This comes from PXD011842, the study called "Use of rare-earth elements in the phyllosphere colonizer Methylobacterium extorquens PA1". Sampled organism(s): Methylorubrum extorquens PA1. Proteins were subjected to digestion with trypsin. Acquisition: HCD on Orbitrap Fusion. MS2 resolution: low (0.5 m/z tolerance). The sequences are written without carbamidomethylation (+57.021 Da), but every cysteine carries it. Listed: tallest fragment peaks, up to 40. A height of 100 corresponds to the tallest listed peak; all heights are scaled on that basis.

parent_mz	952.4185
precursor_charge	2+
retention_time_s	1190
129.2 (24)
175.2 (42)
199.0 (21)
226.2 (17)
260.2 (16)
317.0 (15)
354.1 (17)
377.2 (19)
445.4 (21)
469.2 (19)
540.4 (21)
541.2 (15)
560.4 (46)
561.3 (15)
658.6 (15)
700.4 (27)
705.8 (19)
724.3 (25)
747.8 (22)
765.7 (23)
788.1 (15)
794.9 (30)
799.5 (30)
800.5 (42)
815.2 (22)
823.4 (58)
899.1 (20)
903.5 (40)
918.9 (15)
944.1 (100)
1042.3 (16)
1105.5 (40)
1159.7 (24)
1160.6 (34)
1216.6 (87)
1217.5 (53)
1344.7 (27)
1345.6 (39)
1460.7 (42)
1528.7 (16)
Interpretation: VCGKDQGSGTDVCYTTR [firm]
PTMs: only the fixed ones | Precursor mass error: +1.3 ppm | Cleavages seen: 11 of 16 | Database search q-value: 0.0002 | Measured neutral mass: 1902.822 Da
Annotation:
m/z 1216.6: y11
m/z 1217.5: y11 isotope
m/z 560.4: b5
m/z 175.2: y1
m/z 1105.5: b11
m/z 799.5: y6
m/z 1344.7: y12
m/z 700.4: y5
m/z 1159.7: y10
m/z 815.2: b15 2+
m/z 540.4: y4
m/z 445.4: b4
m/z 377.2: y3
m/z 260.2: b2
m/z 561.3: b5 isotope